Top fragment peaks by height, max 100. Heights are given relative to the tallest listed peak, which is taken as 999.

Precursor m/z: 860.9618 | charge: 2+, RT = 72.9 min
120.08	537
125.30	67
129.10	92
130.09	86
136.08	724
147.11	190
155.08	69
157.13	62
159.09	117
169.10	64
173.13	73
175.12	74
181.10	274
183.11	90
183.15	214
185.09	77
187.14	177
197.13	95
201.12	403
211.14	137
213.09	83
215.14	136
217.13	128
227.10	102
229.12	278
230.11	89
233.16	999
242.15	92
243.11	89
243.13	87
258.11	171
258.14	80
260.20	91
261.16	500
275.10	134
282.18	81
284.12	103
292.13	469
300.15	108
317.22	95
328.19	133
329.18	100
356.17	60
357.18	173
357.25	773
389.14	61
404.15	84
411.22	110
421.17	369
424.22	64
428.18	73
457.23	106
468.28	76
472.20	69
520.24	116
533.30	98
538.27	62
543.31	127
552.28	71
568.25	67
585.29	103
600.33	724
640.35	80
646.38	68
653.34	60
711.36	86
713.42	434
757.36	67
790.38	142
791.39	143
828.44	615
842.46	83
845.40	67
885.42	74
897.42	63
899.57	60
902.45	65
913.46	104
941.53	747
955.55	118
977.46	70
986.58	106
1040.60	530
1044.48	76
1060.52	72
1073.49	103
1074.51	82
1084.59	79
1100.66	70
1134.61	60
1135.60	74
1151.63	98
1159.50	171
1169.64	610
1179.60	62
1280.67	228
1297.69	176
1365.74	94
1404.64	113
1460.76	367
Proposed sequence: FIYQEVIDLGGEPIK
Certainty: very strong, 99%
Mods: none
Calculated monoisotopic mass: 1719.9083 Da
Mass error: +0.4 ppm
Intensity explained: 67%
Neutral mass: 1719.909 Da
Order not shown by the fragments: F1-I2, G11-E12
Peak annotations:
imm(F): 120.08
y1-H2O: 129.10
y1-NH3: 130.09
imm(Y): 136.08
y1: 147.11
int(PI-CO): 183.15
int(EV-CO): 201.12
int(PI): 211.14
int(EP): 227.10
int(EV): 229.12
int(QE-CO): 230.11
a2: 233.16
int(QE): 258.11
y2: 260.20
b2: 261.16
int(GEP): 284.12
int(YQ): 292.13
int(VID): 328.19
int(QEV): 357.18
y3: 357.25
int(YQE): 421.17
b3: 424.22
y4-H2O: 468.28
int(YQEV): 520.24
y5: 543.31
b4: 552.28
y6: 600.33
y12-H2O 2+: 640.35
y7: 713.42
y8: 828.44
y9: 941.53
y10: 1040.60
y11-H2O: 1151.63
y11: 1169.64
y12-NH3: 1280.67
y12: 1297.69
y13: 1460.76

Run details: The sample was prepared from Homo sapiens. Protease: trypsin. How were the spectra acquired? On Q Exactive, using HCD.